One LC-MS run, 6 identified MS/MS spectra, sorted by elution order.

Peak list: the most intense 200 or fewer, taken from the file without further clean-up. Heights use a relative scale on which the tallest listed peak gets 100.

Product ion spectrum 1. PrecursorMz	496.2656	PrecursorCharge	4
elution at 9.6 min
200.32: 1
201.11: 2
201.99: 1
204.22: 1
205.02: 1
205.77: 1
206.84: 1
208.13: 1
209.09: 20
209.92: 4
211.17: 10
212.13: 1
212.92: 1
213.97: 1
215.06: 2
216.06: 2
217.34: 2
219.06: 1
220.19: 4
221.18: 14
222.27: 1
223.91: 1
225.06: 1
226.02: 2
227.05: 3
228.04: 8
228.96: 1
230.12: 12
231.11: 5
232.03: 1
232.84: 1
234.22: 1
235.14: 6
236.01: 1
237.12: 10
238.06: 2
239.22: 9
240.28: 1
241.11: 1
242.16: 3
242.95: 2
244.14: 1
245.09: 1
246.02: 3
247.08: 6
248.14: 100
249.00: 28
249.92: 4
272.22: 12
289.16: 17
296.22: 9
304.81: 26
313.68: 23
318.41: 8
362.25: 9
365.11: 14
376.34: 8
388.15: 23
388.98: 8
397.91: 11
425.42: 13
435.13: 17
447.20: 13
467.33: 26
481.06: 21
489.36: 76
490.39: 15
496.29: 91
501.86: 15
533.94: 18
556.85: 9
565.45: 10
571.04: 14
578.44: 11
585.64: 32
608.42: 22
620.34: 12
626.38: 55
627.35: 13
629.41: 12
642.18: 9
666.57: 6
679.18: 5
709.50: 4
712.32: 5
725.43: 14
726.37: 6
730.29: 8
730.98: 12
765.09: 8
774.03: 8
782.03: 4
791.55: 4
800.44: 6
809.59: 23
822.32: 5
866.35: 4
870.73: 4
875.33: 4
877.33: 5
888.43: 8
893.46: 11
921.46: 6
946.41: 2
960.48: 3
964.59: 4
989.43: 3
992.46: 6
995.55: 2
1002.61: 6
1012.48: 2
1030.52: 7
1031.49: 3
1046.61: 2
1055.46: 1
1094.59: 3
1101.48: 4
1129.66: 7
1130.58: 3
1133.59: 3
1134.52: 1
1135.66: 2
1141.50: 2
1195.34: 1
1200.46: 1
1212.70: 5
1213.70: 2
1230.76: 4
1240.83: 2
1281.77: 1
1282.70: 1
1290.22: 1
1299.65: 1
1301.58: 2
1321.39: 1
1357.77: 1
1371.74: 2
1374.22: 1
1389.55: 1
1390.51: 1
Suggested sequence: (tmt)-VQHASPSGTYVHTVNR (0.99)
Molecular formula: C83[13C]4H137N26[15N]O26; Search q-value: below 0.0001
Assignments: 489.36 is y(4); 626.38 is y(5); 313.68 is y(5) 2+; 388.15 is y(3); 608.42 is y(5)-H2O; 289.16 is y(2); 490.39 is y(4) 13C; 725.43 is y(6); 627.35 is y(5) 13C; 425.42 is b(6) 2+; 629.41 is b(10) 2+; 272.22 is y(2)-NH3; 620.34 is b(10)-H2O 2+; 565.45 is b(14) 3+; 388.98 is y(3) 13C; 888.43 is y(7); 726.37 is y(6) 13C; 1230.76 is y(11); 1094.59 is b(9); 1133.59 is y(10); 1134.52 is y(10) 13C

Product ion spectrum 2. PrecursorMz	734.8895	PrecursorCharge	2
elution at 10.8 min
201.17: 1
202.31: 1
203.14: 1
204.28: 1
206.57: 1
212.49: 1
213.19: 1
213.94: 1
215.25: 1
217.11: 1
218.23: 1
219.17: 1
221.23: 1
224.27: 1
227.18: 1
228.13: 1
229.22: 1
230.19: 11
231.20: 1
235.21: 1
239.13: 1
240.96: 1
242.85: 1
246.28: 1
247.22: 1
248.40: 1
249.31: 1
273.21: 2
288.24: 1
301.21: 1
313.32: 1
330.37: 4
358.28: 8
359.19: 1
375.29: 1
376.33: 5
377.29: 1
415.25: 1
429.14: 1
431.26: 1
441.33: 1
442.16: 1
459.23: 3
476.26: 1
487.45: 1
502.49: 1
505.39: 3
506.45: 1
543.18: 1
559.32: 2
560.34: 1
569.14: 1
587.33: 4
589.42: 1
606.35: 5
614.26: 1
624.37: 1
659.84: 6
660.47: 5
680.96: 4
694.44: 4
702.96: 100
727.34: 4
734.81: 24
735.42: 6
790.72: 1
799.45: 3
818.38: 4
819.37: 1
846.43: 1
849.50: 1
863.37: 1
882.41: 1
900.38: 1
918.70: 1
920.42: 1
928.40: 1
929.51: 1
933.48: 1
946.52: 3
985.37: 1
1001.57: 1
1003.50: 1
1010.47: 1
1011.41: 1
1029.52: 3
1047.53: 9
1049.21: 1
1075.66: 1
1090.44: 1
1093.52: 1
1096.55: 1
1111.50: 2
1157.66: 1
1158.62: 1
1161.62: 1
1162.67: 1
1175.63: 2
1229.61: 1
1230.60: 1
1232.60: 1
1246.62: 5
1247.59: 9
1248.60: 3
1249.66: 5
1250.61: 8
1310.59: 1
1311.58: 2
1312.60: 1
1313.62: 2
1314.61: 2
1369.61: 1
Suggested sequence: (tmt)-QTQM(ox)ETEK(tmt) (0.90)
Molecular formula: C55[13C]8H107N13[15N]2O22S; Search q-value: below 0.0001
Assignments: 358.28 is b(1); 376.33 is y(1); 606.35 is y(3); 330.37 is a(1); 587.33 is b(3); 459.23 is b(2); 505.39 is y(2); 946.52 is b(6)-H2O; 559.32 is a(3); 1111.50 is y(7); 359.19 is b(1) 13C; 377.29 is y(1) 13C; 506.45 is y(2) 13C

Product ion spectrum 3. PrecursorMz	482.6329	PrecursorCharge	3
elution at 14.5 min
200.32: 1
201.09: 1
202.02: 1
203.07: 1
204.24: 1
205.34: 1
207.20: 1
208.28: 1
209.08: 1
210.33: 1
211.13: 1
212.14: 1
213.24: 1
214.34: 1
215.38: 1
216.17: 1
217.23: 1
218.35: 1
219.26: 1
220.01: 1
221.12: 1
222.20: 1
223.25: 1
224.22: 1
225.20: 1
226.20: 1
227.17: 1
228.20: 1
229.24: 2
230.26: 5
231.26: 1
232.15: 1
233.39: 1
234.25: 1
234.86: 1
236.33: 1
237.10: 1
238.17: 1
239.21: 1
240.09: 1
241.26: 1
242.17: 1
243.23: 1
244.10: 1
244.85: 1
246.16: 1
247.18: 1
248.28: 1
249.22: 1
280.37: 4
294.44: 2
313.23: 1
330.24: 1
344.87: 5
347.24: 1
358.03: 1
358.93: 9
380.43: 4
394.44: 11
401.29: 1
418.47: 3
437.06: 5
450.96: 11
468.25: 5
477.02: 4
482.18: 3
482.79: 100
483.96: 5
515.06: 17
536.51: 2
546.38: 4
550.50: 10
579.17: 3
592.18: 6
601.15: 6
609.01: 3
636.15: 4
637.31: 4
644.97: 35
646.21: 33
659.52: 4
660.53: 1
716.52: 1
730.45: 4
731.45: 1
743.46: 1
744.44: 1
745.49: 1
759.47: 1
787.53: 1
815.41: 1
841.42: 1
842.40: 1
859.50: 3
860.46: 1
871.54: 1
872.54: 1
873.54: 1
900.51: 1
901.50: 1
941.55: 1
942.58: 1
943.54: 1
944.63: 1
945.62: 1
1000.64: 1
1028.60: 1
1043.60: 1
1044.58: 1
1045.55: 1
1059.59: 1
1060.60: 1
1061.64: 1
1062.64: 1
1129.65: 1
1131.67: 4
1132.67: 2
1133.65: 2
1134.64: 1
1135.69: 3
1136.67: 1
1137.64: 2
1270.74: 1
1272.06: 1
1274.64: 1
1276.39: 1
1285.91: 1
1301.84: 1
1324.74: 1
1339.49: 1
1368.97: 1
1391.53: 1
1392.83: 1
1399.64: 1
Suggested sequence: (tmt)-K(tmt)EAIQATAR (0.99)
Molecular formula: C57[13C]8H114N16[15N]2O18; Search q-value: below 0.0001
Assignments: 515.06 is b(5) 2+; 450.96 is b(4) 2+; 394.44 is b(3) 2+; 550.50 is b(6) 2+; 358.93 is b(2) 2+; 601.15 is b(7) 2+; 592.18 is b(7)-H2O 2+; 477.02 is precursor-H2O 3+; 546.38 is y(5); 659.52 is y(6); 730.45 is y(7); 859.50 is y(8); 418.47 is y(4); 294.44 is b(1) 2+; 229.24 is y(2)-NH3; 401.29 is y(4)-NH3; 731.45 is y(7) 13C; 660.53 is y(6) 13C; 787.53 is b(3); 900.51 is b(4); 246.16 is y(2); 860.46 is y(8) 13C; 347.24 is y(3); 716.52 is b(2); 901.50 is b(4) 13C

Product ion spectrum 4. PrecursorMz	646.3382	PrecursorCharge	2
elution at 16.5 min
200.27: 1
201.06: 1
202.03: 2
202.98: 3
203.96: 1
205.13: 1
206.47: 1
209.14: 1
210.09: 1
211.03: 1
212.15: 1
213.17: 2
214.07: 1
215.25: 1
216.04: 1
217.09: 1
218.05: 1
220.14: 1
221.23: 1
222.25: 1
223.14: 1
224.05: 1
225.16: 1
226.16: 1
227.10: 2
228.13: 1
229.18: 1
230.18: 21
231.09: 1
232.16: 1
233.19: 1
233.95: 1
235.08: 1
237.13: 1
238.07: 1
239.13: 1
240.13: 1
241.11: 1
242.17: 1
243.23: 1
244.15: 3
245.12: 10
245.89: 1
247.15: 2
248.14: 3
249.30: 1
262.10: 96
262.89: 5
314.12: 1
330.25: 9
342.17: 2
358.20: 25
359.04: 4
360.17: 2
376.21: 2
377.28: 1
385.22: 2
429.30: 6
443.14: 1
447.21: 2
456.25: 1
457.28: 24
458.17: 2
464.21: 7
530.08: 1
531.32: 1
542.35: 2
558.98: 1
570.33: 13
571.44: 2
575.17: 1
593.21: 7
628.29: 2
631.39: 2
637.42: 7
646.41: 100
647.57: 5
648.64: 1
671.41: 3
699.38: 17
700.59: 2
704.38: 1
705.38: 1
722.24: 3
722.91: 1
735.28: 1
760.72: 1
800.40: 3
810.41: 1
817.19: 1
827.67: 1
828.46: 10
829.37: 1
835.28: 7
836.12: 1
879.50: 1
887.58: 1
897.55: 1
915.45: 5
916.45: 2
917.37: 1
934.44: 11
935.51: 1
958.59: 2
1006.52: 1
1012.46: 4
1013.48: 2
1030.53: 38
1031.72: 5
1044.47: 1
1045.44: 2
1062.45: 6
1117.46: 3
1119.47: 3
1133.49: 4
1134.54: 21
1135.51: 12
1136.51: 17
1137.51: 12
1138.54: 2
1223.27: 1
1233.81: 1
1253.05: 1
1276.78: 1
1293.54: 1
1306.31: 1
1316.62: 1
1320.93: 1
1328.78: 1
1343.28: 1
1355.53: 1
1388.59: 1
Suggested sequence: (tmt)-QVLEESDSR (0.99)
Molecular formula: C50[13C]4H91N14[15N]O21; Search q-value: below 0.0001
Assignments: 262.10 is y(2); 1030.53 is b(7); 358.20 is b(1); 457.28 is b(2); 699.38 is b(4); 570.33 is b(3); 934.44 is y(8); 245.12 is y(2)-NH3; 828.46 is b(5); 330.25 is a(1); 835.28 is y(7); 464.21 is y(4); 593.21 is y(5); 637.42 is precursor-H2O 2+; 429.30 is a(2); 1031.72 is b(7) 13C; 915.45 is b(6); 1012.46 is b(7)-H2O; 244.15 is y(2)-H2O; 1117.46 is b(8); 800.40 is a(5); 671.41 is a(4); 722.24 is y(6); 458.17 is b(2) 13C; 542.35 is a(3); 571.44 is b(3) 13C; 935.51 is y(8) 13C; 829.37 is b(5) 13C; 836.12 is y(7) 13C

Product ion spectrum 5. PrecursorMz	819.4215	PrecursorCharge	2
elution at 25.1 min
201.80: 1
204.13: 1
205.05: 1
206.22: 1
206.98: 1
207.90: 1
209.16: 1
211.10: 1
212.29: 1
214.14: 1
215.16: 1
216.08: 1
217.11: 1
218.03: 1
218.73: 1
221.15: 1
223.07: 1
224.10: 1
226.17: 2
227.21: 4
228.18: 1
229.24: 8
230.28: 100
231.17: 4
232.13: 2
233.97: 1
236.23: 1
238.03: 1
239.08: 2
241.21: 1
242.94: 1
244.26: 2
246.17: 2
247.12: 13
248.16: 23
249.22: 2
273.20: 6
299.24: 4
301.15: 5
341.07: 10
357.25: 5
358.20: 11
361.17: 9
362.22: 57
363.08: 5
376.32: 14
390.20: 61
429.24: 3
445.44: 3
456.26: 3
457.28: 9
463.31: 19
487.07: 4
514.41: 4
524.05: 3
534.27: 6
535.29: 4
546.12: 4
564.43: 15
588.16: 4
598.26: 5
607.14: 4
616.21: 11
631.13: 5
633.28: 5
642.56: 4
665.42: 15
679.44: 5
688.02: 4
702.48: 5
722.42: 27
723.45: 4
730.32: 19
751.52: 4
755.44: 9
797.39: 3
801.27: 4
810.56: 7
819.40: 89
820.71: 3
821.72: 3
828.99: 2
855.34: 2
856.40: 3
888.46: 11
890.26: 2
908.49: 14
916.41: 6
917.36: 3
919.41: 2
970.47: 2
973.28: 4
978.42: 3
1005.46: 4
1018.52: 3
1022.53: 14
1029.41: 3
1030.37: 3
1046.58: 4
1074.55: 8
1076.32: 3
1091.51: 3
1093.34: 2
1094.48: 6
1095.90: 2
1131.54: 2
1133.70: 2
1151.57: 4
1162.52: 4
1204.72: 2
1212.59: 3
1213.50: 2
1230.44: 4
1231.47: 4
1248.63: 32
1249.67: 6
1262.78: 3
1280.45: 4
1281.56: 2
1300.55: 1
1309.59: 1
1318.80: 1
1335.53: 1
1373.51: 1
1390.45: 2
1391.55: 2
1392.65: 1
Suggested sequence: (tmt)-C(cam)PENWGTTSK(tmt) (0.99)
Molecular formula: C65[13C]8H114N16[15N]2O22S; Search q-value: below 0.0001
Assignments: 390.20 is b(1); 362.22 is a(1); 1248.63 is y(9); 722.42 is y(5); 463.31 is y(2); 730.32 is b(4); 665.42 is y(4); 564.43 is y(3); 376.32 is y(1); 1022.53 is y(7); 908.49 is y(6); 616.21 is b(3); 358.20 is y(1)-H2O; 888.46 is a(5); 1074.55 is b(7); 916.41 is b(5); 1249.67 is y(9) 13C; 598.26 is b(3)-H2O; 1151.57 is y(8); 723.45 is y(5) 13C; 917.36 is b(5) 13C

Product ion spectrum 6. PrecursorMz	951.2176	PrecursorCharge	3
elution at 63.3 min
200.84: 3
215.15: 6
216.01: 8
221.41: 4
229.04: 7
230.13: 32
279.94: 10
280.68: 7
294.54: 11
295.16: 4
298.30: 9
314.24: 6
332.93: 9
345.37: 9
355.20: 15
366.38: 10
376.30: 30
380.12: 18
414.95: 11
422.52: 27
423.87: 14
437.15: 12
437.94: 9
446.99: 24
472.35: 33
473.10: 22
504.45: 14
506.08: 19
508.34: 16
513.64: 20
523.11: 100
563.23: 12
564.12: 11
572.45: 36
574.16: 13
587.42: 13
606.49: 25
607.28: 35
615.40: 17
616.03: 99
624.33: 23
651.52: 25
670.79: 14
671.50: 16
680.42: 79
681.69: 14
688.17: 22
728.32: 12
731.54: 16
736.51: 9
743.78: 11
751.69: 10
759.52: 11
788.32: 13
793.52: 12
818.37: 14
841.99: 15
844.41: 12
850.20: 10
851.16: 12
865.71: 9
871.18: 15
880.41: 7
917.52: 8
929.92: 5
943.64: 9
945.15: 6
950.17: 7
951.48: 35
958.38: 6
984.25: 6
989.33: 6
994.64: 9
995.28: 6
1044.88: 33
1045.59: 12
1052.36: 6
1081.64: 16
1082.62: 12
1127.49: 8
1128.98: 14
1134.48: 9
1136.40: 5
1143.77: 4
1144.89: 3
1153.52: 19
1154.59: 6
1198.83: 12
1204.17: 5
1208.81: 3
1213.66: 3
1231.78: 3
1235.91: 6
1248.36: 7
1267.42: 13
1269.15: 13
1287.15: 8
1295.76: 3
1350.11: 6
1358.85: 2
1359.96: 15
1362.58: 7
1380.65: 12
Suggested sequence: (tmt)-K(tmt)TAIATVSQILDASEDVFQK(tmt) (0.99)
Molecular formula: C119[13C]12H218N27[15N]3O39; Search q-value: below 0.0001
Assignments: 523.11 is b(6) 2+; 616.03 is b(8) 2+; 572.45 is b(7) 2+; 472.35 is b(5) 2+; 1044.88 is b(6); 376.30 is y(1); 651.52 is y(3); 731.54 is a(3); 1081.64 is y(7); 504.45 is y(2); 587.42 is b(1); 437.15 is b(4) 2+; 1380.65 is y(10); 294.54 is b(1) 2+; 759.52 is b(3); 736.51 is b(10) 2+; 943.64 is b(5); 994.64 is y(6); 865.71 is y(5); 929.92 is b(14) 2+; 1143.77 is b(7); 1144.89 is b(7) 13C; 1358.85 is b(9)

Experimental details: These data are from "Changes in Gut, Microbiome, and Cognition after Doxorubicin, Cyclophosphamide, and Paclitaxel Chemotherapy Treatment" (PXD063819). The sample analysed here came from Mus musculus. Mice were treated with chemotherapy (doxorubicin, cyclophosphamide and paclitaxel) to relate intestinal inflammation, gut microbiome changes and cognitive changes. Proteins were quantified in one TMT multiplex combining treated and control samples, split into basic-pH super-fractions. The protease here was trypsin. The measurements were made on Orbitrap Eclipse. Low-resolution MS/MS; allow 0.5 m/z on fragment masses.